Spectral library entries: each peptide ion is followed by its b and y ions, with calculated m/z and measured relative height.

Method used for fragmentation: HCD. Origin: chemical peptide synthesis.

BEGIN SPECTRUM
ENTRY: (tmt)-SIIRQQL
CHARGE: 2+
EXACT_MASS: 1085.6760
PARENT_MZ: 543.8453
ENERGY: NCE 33
(350.239,50) = b4++
(414.269,50) = b5++
(430.286,100) = b2
(478.298,100) = b6++
END SPECTRUM

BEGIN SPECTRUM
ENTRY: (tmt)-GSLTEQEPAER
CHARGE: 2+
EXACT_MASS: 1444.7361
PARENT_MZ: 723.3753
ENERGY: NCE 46
(175.119,100) = y1
(287.192,24) = b1
(304.162,8) = y2
(374.224,51) = b2
(472.251,86) = y4
(487.308,38) = b3
(588.355,34) = b4
(601.294,4) = y5
(717.398,32) = b5
(729.353,8) = y6
(845.457,16) = b6
(858.395,2) = y7
(959.443,3) = y8
(974.499,7) = b7
(1072.527,2) = y9
(1159.559,1) = y10
END SPECTRUM

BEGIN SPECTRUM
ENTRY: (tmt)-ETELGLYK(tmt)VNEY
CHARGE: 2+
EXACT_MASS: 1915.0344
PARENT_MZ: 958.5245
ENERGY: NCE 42
(182.081,1) = y1
(359.213,57) = b1
(460.260,32) = b2
(589.303,100) = b3
(696.911,17) = b8++
(702.387,40) = b4
(746.445,3) = b9++
(759.409,94) = b5
(803.466,4) = b10++
(872.493,50) = b6
(881.493,12) = y5
(1035.556,22) = b7
(1044.556,7) = y6
(1157.640,2) = y7
(1214.662,4) = y8
(1327.746,2) = y9
END SPECTRUM

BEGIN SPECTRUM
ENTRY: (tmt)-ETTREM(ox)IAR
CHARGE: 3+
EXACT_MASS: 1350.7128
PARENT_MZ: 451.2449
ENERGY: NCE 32
(175.119,100) = y1
(246.156,20) = y2
(359.213,30) = b1
(359.240,20) = y3
(423.730,20) = b5++
(460.260,60) = b2
(497.247,30) = b6++
(553.789,20) = b7++
(561.308,30) = b3
(589.308,30) = b8++
(635.318,10) = y5
END SPECTRUM

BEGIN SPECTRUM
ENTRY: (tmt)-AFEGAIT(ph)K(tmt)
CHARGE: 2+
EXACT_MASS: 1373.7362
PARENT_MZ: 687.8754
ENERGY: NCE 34
(301.207,68) = b1
(376.276,100) = y1
(448.276,32) = b2
(577.318,62) = b3
(634.340,24) = b4
(705.377,43) = b5
(818.461,28) = b6
END SPECTRUM

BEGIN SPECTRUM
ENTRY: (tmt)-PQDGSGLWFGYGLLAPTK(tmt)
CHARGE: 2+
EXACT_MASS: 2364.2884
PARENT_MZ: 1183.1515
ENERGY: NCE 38
(376.276,30) = y1
(455.282,12) = b2
(477.323,5) = y2
(570.308,56) = b3
(574.376,100) = y3
(627.330,6) = b4
(645.413,36) = y4
(714.362,7) = b5
(758.497,12) = y5
(771.383,16) = b6
(871.581,3) = y6
(884.468,32) = b7
(928.603,8) = y7
(1070.547,18) = b8
(1091.666,2) = y8
(1148.688,6) = y9
(1217.615,8) = b9
(1274.637,7) = b10
(1295.756,3) = y10
(1437.700,3) = b11
(1481.835,2) = y11
(1494.721,5) = b12
(1607.806,4) = b13
(1720.890,3) = b14
(1791.927,1) = b15
(1795.994,1) = y15
END SPECTRUM

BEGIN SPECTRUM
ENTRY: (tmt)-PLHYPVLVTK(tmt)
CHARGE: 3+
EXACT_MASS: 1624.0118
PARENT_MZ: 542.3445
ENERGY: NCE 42
(289.187,52) = b3++
(327.223,3) = b1
(370.718,28) = b4++
(376.276,33) = y1
(419.245,10) = b5++
(440.307,100) = b2
(468.779,6) = b6++
(477.323,74) = y2
(576.392,49) = y3
(577.366,92) = b3
(689.476,40) = y4
(740.429,23) = b4
(788.544,8) = y5
(885.597,7) = y6
END SPECTRUM

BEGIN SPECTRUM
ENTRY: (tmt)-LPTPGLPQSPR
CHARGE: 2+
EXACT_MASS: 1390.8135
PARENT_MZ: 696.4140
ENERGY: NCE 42
(175.119,15) = y1
(272.172,28) = y2
(292.661,4) = y5++
(343.254,100) = b1
(359.204,10) = y3
(426.240,4) = y8++
(440.307,7) = b2
(487.262,3) = y4
(525.291,2) = y10++
(541.355,13) = b3
(584.315,37) = y5
(695.429,16) = b5
(697.399,3) = y6
(754.421,6) = y7
(808.513,10) = b6
(851.473,26) = y8
(952.521,4) = y9
(1049.574,52) = y10
END SPECTRUM

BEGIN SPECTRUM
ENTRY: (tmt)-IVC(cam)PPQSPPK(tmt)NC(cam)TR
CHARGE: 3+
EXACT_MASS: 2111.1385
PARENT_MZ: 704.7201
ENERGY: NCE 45
(175.119,30) = y1
(276.167,5) = y2
(343.254,95) = b1
(436.197,6) = y3
(442.323,97) = b2
(502.779,5) = y6++
(550.240,8) = y4
(551.305,14) = y7++
(594.821,5) = y8++
(602.353,100) = b3
(658.851,3) = y9++
(699.406,4) = b4
(707.377,17) = y10++
(755.904,9) = y11++
(885.453,3) = y13++
(907.498,4) = y5
(924.517,4) = b6
(969.521,3) = b13++
(1004.551,17) = y6
(1011.549,3) = b7
(1101.604,33) = y7
(1188.636,18) = y8
(1316.694,4) = y9
(1413.747,16) = y10
(1510.800,9) = y11
END SPECTRUM

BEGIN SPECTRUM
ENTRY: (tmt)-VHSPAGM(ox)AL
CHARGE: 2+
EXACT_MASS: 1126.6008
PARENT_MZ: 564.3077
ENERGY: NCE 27
(203.139,4) = y2
(329.239,2) = b1
(350.174,3) = y3
(361.213,4) = b5++
(389.724,19) = b6++
(407.196,3) = y4
(463.242,100) = b7++
(466.298,9) = b2
(498.760,83) = b8++
(553.330,17) = b3
(575.286,10) = y6
(662.318,3) = y7
(721.419,6) = b5
(778.441,4) = b6
(925.476,2) = b7
END SPECTRUM

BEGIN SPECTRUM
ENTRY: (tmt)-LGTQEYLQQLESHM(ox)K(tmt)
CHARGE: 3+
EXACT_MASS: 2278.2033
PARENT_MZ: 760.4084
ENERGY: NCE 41
(330.689,4) = y3++
(343.254,12) = b1
(374.205,1) = y4++
(376.276,34) = y1
(400.276,8) = b2
(501.323,16) = b3
(523.311,7) = y2
(629.382,31) = b4
(660.370,3) = y3
(747.402,4) = y4
(758.425,100) = b5
(876.445,4) = y5
(921.488,64) = b6
(989.529,2) = y6
(1034.572,26) = b7
(1162.631,14) = b8
(1290.689,5) = b9
END SPECTRUM

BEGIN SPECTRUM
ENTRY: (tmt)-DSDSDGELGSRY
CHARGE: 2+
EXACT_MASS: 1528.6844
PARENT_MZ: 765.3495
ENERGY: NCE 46
(182.081,11) = y1
(338.182,8) = y2
(345.197,58) = b1
(482.236,9) = y4
(547.256,89) = b3
(595.320,32) = y5
(634.288,23) = b4
(749.315,100) = b5
(781.384,78) = y7
(806.337,78) = b6
(935.379,73) = b7
(983.443,28) = y9
(1048.463,7) = b8
(1185.502,12) = y11
END SPECTRUM

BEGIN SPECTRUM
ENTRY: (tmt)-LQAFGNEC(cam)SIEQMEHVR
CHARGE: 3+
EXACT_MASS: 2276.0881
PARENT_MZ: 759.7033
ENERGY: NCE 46
(175.119,52) = y1
(206.127,2) = y3++
(274.187,15) = y2
(343.254,68) = b1
(411.246,26) = y3
(471.313,100) = b2
(540.289,12) = y4
(542.350,98) = b3
(671.329,10) = y5
(689.418,39) = b4
(746.440,29) = b5
(799.388,10) = y6
(860.483,25) = b6
(928.431,13) = y7
(989.525,7) = b7
(1041.515,4) = y8
(1128.547,4) = y9
END SPECTRUM